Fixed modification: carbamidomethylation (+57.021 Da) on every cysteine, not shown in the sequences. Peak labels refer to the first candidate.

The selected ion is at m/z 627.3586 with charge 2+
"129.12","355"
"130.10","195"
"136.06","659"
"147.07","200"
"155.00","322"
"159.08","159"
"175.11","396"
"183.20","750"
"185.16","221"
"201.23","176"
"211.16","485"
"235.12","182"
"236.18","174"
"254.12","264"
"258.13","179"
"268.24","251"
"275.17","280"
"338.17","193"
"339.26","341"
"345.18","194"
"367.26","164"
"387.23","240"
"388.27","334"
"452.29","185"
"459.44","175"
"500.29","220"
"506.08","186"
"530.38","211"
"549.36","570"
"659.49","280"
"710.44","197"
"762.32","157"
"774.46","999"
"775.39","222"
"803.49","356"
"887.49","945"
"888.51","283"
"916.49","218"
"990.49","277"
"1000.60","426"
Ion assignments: 147.07 (y1 +K); 275.17 (y2 +Q); 388.27 (y3 +L); 459.44 (y4 +A); 530.38 (y5 +A); 659.49 (y6 +E); 774.46 (y7 +D); 887.49 (y8 +I); 1000.60 (y9 +L); 549.36 (y10^2+ +P); 254.12 (b3 +VGP); 367.26 (b4 +L); 258.13 (y2-NH3); 129.12 (a2); 339.26 (a4); 452.29 (a5); 775.39 (y7 M+1); 888.51 (y8 M+1)
Best candidate: VGPLIDEAALQK
Estimated probability: 99%
Modified residues: none; Precursor mass error: -0.0 ppm; Bonds covered: 10 of 11; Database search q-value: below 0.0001; Precursor neutral mass: 1252.703 Da; Residues the ladder does not order: V1-G2

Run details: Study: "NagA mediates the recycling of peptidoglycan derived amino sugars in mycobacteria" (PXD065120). Sampled organism(s): Mycolicibacterium smegmatis. Recorded for this sample: material: whole cells; medium: Middlebrook 7H9; time: mid-exponential phase (OD600 0.8); genotype: nagA deletion mutant. The digestion used trypsin. Measurements were performed with Orbitrap Fusion as the instrument. The fragment scans are low resolution (about ±0.5 m/z).